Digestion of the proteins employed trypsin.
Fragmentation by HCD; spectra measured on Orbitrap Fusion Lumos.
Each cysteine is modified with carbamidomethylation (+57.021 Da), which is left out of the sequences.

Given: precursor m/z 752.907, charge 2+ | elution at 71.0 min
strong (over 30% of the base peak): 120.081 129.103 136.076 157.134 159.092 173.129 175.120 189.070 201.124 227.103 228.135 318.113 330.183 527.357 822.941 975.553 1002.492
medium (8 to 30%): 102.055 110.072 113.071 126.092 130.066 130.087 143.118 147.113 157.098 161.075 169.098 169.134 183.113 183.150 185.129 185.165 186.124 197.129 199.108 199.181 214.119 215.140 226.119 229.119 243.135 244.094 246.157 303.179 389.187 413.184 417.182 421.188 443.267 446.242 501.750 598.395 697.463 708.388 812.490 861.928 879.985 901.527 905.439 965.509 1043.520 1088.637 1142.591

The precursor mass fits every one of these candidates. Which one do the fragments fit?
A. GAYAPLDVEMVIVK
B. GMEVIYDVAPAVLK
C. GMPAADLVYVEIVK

Candidate B. Matched fragment ions of the b and y series: 1 for A, 10 for B and 2 for C.

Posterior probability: 99%
Matched peaks: y1-H2O = 129.103 | immonium Y = 136.076 | b3 = 318.113 | y9 = 975.553 | y5 = 527.357 | b2 = 189.070 | a2 = 161.075 | y1 = 147.113 | b4 = 417.182 | y8 = 812.490 | y10 = 1088.637 | y6 = 598.395 | y1-NH3 = 130.087 | immonium E = 102.055 | a4 = 389.187 | y7 = 697.463